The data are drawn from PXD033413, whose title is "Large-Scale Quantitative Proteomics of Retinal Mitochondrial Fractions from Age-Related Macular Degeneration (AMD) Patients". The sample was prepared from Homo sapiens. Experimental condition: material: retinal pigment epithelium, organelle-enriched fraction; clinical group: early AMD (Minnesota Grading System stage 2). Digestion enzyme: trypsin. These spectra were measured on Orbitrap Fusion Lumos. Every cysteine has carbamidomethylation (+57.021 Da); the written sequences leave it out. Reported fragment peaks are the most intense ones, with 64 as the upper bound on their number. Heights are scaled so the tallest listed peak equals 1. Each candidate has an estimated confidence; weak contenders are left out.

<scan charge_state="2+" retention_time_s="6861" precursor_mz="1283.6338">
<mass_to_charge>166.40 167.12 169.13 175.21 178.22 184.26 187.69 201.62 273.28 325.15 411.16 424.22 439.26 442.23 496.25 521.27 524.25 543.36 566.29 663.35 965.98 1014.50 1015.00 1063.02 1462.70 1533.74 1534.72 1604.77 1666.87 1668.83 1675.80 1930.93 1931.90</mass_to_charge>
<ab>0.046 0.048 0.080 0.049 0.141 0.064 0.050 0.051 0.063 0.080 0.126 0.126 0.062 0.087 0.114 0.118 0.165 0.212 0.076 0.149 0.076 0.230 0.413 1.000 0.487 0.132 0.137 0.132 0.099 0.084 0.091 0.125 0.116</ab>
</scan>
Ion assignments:
m/z 325.15: b4-H2O
m/z 424.22: b5-H2O
m/z 442.23: b5
m/z 521.27: b6-H2O
m/z 543.36: y5
m/z 965.98: y20++
m/z 1014.50: y21++
m/z 1015.00: y21++ iso1
m/z 1063.02: y22++
m/z 1462.70: y14
m/z 1533.74: y15
m/z 1604.77: y16
m/z 1675.80: y17
m/z 1930.93: y20
Peptide call: SGTPVPPPSAAAAPASGEMTMDALLAR
Chance of being right: 90%
Formula: C109H180N30O37S2; Calculated monoisotopic mass: 2565.2567 Da; Backbone bonds with an ion: 8 of 26; Source protein: Ankyrin repeat and LEM domain-containing protein 2 (ANKLE2, Q86XL3); Protein positions: 45-71; Precursor neutral mass: 2565.253 Da; Residues whose order the peaks leave open: S1-V5, P8-A10, P14-D22, A23-R27